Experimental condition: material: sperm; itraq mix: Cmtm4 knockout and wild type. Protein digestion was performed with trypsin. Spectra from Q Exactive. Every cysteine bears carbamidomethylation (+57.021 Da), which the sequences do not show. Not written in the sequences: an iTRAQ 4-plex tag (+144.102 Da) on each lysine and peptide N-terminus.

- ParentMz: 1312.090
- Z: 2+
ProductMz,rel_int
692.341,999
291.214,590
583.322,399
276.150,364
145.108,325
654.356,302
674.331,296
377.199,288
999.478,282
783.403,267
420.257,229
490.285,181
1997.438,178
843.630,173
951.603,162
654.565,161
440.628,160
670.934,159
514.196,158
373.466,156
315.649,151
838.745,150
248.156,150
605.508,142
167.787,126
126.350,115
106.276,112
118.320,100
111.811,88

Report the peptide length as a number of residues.
Residues: 20.

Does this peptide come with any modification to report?
No, none to report.

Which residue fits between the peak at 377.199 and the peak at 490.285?
The interval measures 113.086 and matches leucine or isoleucine (L/I), residue mass 113.084.

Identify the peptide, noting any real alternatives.
1. MTLSDPSEMDELMSEEAYEK: 0.99

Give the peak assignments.
145.108 is tag ion | 248.156 is a1 | 276.150 is b1 | 291.214 is y1 | 377.199 is b2 | 420.257 is y2 | 490.285 is b3 | 583.322 is y3 | 654.356 is y4 | 674.331 is b5-H2O | 692.341 is b5 | 783.403 is y5 | 999.478 is y7

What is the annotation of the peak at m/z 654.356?
At m/z 654.356: y4, corresponding to the last 4 residues (AYEK), charge 1+.

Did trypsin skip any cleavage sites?
The peptide contains none.